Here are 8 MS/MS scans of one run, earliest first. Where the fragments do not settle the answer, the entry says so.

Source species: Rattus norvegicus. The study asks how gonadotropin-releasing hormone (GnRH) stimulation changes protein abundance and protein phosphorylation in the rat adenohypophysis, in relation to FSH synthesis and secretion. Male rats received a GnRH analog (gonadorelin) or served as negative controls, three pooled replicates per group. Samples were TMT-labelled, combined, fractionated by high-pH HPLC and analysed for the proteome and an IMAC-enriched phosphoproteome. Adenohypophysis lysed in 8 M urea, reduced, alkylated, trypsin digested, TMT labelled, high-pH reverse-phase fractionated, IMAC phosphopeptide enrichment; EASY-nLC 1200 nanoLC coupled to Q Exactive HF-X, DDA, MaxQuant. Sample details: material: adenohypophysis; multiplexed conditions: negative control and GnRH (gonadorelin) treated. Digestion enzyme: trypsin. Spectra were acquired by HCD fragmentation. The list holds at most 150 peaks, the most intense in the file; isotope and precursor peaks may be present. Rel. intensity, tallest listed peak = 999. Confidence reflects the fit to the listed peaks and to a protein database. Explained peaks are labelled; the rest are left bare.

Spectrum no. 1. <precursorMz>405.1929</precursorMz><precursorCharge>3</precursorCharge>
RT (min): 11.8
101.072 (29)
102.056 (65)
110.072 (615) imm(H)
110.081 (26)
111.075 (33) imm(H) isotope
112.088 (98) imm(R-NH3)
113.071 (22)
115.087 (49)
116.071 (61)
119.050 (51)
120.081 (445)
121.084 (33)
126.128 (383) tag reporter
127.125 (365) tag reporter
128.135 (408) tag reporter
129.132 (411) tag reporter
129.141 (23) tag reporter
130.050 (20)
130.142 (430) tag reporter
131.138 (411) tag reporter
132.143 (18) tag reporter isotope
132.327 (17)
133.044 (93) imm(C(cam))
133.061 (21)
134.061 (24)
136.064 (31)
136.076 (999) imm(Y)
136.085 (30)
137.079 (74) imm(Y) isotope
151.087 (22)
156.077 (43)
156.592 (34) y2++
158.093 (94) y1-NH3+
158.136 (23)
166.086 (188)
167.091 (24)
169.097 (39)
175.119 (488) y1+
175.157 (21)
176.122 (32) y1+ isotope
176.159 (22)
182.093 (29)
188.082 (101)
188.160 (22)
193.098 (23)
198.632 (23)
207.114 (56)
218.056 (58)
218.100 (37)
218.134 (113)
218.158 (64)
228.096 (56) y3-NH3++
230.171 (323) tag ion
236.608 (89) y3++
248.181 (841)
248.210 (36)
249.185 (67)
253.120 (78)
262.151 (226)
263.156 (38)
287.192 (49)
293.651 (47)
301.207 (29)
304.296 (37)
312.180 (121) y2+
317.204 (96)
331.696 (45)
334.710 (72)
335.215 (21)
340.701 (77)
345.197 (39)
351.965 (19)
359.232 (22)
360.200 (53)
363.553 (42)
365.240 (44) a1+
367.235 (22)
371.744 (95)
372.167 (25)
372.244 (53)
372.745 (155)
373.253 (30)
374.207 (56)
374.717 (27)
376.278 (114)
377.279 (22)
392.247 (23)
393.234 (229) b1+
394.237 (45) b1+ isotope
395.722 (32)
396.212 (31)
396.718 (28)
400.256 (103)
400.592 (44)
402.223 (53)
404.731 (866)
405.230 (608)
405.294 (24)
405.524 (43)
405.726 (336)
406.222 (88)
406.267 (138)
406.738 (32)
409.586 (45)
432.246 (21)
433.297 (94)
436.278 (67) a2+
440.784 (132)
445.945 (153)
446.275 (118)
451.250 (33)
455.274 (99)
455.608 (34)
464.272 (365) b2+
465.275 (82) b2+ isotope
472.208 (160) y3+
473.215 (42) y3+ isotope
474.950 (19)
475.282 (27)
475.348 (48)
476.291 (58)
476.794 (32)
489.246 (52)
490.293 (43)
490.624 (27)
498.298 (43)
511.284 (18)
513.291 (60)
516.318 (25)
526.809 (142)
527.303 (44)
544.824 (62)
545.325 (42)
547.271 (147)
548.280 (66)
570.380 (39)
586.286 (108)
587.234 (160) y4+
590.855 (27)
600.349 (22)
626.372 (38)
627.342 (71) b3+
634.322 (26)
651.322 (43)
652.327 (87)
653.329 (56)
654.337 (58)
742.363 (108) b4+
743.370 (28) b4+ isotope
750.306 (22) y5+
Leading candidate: [TMT6plex]-YAYDC[Carbamidomethyl]HR
Certainty: 98%
Theoretical neutral mass: 1212.5549 Da | Specificity: one end was not made by the enzyme

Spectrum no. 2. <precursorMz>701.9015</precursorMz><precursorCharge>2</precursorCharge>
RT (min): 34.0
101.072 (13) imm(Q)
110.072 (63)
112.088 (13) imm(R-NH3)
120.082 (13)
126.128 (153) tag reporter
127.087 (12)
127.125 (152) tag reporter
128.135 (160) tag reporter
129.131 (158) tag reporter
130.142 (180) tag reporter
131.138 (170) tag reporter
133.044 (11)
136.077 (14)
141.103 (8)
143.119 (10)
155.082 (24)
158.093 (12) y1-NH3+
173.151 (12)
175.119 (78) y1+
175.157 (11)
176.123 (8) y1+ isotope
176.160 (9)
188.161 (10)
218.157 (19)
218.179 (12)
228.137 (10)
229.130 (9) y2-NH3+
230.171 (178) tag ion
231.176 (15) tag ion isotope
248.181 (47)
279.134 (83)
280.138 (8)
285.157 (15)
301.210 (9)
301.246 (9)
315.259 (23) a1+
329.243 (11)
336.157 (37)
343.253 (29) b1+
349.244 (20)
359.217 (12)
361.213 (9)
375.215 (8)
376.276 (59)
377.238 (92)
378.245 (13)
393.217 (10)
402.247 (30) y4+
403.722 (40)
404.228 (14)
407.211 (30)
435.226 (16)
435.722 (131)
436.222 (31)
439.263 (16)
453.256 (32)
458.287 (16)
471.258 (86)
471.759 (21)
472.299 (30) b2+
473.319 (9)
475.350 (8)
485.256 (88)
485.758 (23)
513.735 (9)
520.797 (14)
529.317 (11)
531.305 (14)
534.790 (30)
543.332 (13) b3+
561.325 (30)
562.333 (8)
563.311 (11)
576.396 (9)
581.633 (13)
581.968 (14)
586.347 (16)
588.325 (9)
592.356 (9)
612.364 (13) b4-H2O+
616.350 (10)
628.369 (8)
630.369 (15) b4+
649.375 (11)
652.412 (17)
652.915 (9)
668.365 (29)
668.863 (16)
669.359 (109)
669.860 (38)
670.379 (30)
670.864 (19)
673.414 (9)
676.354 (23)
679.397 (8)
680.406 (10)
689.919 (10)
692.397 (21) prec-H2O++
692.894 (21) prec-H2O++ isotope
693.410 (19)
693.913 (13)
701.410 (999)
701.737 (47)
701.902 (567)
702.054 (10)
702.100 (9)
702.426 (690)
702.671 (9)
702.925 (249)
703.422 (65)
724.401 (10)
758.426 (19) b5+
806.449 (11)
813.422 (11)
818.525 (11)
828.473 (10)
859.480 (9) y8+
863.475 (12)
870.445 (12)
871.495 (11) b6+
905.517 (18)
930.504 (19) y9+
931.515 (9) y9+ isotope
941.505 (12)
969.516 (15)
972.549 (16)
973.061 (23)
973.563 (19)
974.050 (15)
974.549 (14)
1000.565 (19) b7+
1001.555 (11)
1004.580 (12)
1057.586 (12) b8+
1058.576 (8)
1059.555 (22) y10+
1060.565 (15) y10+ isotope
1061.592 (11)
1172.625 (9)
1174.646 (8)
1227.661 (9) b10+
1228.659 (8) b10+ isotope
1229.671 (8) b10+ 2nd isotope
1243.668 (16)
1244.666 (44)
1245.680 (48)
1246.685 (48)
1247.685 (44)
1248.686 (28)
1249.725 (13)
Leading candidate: [TMT6plex]-LEASQLEGVAR as its M+1 isotope
Certainty: 99%
Theoretical neutral mass: 1400.7826 Da

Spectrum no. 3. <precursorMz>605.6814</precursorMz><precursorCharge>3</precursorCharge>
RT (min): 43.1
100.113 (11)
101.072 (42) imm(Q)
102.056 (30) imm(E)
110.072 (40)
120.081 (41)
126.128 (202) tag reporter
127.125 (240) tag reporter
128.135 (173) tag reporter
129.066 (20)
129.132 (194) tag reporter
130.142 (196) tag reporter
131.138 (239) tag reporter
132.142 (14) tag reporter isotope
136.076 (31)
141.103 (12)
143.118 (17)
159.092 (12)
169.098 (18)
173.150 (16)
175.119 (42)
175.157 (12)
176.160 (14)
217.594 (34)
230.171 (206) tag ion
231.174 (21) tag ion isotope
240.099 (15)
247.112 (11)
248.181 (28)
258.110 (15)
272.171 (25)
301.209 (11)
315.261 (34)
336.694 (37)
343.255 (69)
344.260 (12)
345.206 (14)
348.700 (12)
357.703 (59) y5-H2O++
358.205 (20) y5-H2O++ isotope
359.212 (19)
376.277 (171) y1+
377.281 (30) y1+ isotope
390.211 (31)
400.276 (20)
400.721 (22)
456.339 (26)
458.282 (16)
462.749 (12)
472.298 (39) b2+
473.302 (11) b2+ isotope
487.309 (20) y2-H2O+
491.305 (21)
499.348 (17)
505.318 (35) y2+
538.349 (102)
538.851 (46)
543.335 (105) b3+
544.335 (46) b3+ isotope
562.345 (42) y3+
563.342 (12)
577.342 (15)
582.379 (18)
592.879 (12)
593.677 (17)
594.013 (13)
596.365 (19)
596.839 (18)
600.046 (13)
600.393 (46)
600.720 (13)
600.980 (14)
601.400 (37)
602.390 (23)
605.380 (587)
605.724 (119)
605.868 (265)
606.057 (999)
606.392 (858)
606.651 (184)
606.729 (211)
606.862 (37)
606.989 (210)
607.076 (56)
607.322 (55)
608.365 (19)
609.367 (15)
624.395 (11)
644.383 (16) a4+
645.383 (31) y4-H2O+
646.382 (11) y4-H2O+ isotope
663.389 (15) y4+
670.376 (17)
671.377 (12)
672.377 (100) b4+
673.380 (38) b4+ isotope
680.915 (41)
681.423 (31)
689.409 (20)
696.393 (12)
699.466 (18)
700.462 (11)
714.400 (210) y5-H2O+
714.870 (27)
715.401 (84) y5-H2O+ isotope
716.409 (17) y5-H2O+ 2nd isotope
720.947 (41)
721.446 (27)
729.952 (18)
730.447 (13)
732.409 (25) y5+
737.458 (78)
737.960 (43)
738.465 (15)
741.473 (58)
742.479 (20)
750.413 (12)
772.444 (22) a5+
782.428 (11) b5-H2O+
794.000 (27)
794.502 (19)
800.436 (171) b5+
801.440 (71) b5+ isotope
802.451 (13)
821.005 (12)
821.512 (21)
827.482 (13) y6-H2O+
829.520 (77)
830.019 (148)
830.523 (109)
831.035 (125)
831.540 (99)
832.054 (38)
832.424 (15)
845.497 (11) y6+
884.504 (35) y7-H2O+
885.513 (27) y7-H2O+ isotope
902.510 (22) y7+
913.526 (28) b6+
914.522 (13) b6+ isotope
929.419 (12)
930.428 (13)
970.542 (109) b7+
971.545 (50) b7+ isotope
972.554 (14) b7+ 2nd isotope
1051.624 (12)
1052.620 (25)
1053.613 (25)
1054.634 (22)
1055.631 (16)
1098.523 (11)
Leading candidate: [TMT6plex]-ELAEQLGLS[Dehydrated]TGEK[TMT6plex]
Certainty: 55%
Not ruled out: [TMT6plex]-ELAEQLGLST[Dehydrated]GEK[TMT6plex] (35%)

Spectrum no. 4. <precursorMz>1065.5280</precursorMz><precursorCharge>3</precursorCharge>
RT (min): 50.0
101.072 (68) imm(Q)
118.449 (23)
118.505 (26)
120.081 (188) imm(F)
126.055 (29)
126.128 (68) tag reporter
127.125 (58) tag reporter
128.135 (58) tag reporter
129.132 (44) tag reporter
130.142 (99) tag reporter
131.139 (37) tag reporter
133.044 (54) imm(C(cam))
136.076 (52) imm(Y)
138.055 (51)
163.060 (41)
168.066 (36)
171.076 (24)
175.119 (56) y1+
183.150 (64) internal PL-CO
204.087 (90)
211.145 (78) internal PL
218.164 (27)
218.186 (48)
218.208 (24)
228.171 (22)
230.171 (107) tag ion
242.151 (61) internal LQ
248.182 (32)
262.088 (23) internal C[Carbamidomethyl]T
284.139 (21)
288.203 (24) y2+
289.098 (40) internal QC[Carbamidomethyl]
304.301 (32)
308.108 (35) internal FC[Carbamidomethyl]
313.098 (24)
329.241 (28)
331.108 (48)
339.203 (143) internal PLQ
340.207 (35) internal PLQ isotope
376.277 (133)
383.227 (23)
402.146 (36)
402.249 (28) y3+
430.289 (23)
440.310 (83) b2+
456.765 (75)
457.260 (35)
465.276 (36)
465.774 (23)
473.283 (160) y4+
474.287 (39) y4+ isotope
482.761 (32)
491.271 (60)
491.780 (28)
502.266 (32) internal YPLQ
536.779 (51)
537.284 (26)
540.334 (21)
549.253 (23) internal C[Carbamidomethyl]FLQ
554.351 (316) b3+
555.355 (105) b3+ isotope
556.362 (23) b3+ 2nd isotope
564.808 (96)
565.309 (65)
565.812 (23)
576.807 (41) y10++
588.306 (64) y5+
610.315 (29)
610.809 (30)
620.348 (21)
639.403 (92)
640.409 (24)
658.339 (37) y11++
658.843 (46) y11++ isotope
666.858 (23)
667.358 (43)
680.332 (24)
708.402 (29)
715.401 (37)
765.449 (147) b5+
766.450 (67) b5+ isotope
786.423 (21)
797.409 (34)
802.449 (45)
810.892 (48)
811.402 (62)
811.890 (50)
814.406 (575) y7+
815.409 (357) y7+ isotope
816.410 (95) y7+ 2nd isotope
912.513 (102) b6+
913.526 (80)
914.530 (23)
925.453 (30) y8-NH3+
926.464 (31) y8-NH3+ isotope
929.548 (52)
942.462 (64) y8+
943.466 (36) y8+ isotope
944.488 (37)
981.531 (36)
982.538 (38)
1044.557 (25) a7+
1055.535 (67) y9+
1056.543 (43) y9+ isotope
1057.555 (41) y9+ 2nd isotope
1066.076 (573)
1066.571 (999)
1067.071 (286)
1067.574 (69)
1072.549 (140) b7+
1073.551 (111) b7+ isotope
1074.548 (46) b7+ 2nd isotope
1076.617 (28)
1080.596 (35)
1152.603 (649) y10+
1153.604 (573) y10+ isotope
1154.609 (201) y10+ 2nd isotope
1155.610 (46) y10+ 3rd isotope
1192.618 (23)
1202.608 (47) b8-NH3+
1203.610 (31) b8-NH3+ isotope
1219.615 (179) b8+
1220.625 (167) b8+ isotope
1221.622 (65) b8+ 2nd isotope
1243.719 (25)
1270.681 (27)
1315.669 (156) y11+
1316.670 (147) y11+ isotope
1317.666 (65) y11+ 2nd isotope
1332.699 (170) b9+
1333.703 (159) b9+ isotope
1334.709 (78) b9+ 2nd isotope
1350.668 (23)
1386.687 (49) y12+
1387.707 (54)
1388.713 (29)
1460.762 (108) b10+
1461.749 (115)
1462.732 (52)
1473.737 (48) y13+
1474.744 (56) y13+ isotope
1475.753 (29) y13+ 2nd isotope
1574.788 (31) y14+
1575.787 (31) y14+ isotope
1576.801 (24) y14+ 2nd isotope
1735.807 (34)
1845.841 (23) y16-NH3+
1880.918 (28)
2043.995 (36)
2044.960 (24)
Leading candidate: [TMT6plex]-PLNPNFC[Carbamidomethyl]FLQC[Carbamidomethyl]TSAYPLQPEDANLR
Certainty: 99%
Theoretical neutral mass: 3193.5528 Da

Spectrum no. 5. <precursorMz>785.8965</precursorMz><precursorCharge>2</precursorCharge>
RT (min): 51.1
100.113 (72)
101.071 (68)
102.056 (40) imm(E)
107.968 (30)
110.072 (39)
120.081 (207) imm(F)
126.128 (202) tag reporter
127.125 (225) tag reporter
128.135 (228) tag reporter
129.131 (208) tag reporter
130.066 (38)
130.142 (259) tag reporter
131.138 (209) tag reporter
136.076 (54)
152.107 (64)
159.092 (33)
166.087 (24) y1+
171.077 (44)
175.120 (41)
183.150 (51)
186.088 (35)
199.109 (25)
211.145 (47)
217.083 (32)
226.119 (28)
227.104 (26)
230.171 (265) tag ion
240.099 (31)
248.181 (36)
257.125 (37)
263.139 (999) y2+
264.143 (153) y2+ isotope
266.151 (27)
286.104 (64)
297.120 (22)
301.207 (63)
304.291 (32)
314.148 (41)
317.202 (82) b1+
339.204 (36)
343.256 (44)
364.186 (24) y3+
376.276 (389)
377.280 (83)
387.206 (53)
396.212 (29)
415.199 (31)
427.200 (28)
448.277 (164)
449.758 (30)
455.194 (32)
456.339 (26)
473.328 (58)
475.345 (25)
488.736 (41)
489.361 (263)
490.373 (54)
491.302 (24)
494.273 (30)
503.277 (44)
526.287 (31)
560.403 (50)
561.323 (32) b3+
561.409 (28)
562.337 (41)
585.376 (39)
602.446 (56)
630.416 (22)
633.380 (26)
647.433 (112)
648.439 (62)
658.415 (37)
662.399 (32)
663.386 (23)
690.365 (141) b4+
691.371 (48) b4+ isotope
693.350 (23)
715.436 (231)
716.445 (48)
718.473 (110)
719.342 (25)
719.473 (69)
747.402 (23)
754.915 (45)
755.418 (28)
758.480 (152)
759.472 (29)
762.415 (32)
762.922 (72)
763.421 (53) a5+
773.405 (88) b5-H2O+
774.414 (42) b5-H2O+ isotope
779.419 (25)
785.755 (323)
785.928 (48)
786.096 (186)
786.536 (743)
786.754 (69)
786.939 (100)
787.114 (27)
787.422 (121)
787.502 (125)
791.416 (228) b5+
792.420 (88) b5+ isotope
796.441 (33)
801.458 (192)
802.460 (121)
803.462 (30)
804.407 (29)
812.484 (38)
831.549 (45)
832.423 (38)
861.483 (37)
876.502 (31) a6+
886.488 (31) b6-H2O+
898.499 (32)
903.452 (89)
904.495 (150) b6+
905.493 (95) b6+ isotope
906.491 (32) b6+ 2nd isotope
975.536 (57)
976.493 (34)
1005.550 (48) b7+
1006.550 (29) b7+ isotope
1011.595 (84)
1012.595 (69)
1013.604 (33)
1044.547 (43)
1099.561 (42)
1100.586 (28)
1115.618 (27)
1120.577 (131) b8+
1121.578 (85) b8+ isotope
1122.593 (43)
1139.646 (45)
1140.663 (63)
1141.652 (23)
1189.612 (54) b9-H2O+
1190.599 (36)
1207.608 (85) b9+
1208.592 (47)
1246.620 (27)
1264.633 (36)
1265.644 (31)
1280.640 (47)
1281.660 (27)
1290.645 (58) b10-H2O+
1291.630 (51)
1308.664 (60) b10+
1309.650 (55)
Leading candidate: [TMT6plex]-SPFETITDSTPF
Certainty: 99%
Theoretical neutral mass: 1569.7765 Da | Specificity: one end was not made by the enzyme

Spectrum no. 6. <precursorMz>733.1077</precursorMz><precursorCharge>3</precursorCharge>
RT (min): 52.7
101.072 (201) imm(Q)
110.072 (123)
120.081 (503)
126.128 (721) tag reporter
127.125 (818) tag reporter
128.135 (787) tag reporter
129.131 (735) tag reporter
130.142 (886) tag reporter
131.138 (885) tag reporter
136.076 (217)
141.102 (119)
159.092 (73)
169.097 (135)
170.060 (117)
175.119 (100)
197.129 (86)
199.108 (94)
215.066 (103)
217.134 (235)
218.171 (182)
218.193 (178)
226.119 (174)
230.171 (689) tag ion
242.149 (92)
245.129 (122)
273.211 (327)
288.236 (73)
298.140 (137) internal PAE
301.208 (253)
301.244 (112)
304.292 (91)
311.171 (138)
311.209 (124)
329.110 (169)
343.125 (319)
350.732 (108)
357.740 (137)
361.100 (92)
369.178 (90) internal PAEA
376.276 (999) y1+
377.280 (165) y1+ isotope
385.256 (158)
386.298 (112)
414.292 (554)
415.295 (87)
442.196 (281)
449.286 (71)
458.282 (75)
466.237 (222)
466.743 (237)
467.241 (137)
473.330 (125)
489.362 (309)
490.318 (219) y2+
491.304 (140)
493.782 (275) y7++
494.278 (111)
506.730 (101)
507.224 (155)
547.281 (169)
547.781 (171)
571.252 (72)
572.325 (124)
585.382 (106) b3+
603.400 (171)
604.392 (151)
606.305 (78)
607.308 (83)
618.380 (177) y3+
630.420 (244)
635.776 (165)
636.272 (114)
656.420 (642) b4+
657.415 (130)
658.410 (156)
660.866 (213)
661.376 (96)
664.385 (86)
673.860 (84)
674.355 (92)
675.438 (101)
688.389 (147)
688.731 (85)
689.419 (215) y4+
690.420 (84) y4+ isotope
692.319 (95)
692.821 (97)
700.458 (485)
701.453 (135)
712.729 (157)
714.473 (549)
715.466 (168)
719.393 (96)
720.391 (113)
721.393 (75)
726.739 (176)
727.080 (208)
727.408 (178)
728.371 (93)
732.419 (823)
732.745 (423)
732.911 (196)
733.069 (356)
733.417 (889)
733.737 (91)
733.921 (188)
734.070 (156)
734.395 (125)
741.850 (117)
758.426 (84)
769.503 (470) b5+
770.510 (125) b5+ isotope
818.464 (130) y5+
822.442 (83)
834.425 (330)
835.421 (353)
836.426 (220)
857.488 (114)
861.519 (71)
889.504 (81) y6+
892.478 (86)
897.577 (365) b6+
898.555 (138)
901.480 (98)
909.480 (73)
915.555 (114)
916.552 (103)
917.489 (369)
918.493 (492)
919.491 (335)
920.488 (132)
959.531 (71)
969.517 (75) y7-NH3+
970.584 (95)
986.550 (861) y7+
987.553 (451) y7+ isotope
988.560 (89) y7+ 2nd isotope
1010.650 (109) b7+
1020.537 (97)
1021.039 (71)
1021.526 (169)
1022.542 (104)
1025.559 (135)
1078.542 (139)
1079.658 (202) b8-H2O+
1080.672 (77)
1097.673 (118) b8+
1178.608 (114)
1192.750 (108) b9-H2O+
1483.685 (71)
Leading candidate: [TMT6plex]-LLEALQLSLPAEAQNK[TMT6plex] as its M+1 isotope
Certainty: 99%
Theoretical neutral mass: 2195.2931 Da

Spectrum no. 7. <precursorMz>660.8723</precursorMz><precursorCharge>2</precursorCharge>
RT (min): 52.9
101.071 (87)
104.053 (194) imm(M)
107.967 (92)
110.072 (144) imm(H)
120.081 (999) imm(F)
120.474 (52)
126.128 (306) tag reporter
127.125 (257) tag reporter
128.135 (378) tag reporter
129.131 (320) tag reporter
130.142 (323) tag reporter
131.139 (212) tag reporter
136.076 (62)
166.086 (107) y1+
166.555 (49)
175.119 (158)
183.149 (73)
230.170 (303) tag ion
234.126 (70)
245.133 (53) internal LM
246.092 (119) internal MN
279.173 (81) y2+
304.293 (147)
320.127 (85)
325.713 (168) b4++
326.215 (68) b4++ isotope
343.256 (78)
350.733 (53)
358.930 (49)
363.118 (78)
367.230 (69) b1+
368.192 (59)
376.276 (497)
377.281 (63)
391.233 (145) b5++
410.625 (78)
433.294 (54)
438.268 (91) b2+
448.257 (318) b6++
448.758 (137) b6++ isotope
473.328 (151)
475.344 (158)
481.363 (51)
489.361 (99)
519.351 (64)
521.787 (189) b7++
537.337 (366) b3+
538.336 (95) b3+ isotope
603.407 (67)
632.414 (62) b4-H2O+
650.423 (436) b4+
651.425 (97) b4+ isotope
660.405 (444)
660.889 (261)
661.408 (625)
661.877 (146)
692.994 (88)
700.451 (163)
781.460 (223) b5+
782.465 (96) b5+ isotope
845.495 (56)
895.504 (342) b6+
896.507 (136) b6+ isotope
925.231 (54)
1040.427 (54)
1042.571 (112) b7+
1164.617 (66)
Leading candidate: [TMT6plex]-HAVLMNFLF
Certainty: 99%
Theoretical neutral mass: 1319.7263 Da | Specificity: one end was not made by the enzyme

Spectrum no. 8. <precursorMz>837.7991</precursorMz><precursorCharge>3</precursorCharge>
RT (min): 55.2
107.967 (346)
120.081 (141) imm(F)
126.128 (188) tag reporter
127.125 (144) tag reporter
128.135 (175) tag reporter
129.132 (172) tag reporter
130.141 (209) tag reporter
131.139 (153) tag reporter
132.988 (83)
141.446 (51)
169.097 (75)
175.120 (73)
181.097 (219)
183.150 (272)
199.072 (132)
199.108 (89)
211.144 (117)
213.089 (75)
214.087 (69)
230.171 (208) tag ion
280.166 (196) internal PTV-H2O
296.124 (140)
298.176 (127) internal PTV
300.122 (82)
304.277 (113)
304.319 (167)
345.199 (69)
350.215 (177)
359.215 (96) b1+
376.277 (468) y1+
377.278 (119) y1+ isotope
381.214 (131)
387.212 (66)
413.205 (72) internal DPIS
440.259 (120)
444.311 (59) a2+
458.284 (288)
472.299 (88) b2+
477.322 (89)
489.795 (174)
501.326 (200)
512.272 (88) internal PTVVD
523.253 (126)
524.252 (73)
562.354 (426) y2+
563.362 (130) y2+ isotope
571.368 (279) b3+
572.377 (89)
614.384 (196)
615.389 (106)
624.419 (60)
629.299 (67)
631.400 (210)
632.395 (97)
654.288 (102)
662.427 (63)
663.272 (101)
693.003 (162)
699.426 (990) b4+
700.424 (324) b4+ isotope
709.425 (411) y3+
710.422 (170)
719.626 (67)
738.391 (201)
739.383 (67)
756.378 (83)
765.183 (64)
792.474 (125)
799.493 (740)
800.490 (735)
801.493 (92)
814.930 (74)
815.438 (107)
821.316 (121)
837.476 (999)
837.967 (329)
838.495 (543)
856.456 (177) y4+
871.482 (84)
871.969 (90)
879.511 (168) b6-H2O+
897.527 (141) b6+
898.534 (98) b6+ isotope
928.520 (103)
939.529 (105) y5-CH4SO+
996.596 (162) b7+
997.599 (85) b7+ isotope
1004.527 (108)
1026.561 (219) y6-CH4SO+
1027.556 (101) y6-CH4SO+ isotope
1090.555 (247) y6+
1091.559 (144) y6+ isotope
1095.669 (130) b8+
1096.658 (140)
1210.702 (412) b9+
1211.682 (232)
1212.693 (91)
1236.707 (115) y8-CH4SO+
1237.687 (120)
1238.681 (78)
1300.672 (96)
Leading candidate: [TMT6plex]-EIVQPTVVDPISFM[Oxidation]FWK[TMT6plex] as its M+1 isotope
Certainty: 99%
Theoretical neutral mass: 2509.3697 Da